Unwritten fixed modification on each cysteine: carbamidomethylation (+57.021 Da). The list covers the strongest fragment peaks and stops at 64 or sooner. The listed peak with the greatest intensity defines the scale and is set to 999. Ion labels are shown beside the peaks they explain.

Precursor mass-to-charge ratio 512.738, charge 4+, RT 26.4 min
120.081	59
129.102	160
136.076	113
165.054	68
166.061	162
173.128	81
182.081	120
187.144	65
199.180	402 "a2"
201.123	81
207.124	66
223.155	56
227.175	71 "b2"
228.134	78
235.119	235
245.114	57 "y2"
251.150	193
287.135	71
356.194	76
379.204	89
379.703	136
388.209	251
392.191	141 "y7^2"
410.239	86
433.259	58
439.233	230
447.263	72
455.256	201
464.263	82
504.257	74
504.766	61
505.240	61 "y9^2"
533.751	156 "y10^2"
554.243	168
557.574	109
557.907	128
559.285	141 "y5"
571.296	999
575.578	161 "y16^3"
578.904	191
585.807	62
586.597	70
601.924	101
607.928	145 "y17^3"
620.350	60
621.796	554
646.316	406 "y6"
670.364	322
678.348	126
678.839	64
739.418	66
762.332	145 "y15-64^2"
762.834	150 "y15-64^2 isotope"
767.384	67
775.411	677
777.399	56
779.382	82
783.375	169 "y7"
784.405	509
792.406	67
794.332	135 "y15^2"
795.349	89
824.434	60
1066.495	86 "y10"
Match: LLPHGMEGM(ox)GPEHSSARPE - uncertain, 55% or LLPHGM(ox)EGMGPEHSSARPE - uncertain, 40%

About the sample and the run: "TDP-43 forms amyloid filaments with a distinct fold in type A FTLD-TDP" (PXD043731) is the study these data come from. Sample origin: Homo sapiens. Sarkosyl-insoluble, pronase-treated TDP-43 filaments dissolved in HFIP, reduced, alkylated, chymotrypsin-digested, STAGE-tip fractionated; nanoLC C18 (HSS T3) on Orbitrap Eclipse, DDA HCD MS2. The sample was digested using chymotrypsin. Spectra were acquired by HCD fragmentation; the instrument was Orbitrap Eclipse.